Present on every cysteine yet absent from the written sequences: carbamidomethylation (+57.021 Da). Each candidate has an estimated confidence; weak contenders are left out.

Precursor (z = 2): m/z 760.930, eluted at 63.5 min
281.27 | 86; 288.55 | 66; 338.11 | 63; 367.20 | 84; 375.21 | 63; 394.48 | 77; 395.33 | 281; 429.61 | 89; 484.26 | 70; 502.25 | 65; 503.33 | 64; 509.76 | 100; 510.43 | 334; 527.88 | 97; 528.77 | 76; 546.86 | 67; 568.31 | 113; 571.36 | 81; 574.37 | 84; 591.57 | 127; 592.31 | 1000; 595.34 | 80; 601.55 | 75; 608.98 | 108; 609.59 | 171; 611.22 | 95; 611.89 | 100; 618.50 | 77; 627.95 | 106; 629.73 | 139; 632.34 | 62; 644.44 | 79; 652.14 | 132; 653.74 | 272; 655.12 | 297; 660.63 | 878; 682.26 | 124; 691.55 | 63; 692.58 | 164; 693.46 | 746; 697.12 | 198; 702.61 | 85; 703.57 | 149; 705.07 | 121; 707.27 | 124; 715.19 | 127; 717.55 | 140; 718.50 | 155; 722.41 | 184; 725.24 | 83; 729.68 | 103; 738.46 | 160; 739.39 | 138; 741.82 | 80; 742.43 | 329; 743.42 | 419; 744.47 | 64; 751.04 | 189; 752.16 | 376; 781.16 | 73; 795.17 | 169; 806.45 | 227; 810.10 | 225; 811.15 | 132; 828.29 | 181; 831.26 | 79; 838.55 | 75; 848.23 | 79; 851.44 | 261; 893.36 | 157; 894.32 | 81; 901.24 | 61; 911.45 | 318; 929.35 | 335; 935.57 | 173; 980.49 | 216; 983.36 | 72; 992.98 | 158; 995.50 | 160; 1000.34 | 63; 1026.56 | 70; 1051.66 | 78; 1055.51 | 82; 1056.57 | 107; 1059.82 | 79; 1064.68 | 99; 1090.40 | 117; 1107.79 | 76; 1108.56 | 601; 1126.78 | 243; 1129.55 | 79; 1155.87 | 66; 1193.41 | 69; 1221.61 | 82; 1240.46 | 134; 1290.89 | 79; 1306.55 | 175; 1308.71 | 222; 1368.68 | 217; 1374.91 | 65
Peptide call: TILEEEITPTIQK(+6)
Est. probability: 0.99
Mods: a heavy SILAC label on K13 | Molecular formula: C61[13C]6H115N15O24 | Theoretical neutral mass: 1519.8441 Da | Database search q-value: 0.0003 | Protein match: Structural maintenance of chromosomes protein 2 (Smc2, Q8CG48) | Location: 197-209 | Protein's organism: Mus musculus | Observed mass: 1519.845 Da
Fragment matches:
281.27	y2
592.31	y5
693.46	y6
806.45	y7
935.57	y8
1064.68	y9
1193.41	y10
1306.55	y11
715.19	b6
828.29	b7
929.35	b8
1026.56	b9
1240.46	b11
1368.68	b12
574.37	y5-H2O
568.31	b5-H2O
911.45	b8-H2O
752.16	precursor-H2O++

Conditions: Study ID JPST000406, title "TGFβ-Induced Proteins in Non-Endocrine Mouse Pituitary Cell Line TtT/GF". Species: Mus musculus. Sample details: strain: TtT/GF; material: cultured cells; silac mix: vehicle (light) and SB431542 TGFβ receptor I inhibitor (heavy); fraction: fraction 3. Protease used: trypsin. Note that the instrument was LTQ Orbitrap. Fragment tolerance: 0.5 m/z.